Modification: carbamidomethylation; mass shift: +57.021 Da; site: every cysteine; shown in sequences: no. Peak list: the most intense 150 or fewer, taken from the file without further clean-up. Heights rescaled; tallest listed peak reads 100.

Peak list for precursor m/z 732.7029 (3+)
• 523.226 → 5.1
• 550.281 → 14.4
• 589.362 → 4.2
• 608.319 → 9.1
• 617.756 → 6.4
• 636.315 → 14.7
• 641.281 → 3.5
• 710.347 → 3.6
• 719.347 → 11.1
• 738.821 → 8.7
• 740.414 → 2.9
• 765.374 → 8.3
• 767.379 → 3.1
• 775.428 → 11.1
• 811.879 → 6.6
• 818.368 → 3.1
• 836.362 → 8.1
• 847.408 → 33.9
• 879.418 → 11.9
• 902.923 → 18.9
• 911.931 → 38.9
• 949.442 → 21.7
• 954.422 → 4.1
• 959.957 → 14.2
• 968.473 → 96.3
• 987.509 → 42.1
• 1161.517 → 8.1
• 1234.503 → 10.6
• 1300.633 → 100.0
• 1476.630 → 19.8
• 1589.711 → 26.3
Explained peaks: 589.36 y5+, 775.43 y7+, 987.51 y9+, 1300.63 y12+, 719.35 y13++, 811.88 y15++, 847.41 y16++, 911.93 y17++, 968.47 y18++, 710.35 y13-H2O++, 767.38 y14-H2O++, 902.92 y17-H2O++, 959.96 y18-NH3++, 1589.71 b15-H2O+, 641.28 int(PDADEI)
Likeliest peptide: FIIEAANHPTDPDADEILSK
Match probability: 90%
Not ruled out: -
Modifications: none | Precursor mass error: +5.6 ppm | Explained intensity: 72% | Species: Arabidopsis thaliana | Measured neutral mass: 2195.087 Da | Residues the ladder does not order: F1-I2, A6-N7, P9-D11, P12-D13, A14-D15, E16-K20

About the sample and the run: Taxon: Arabidopsis thaliana. Conditions of this sample: strain: Col-0; time: 2.5 weeks growth; medium: soil, 16 hour photoperiod. Cleaved with trypsin. The experiment used Q Exactive as its mass spectrometer.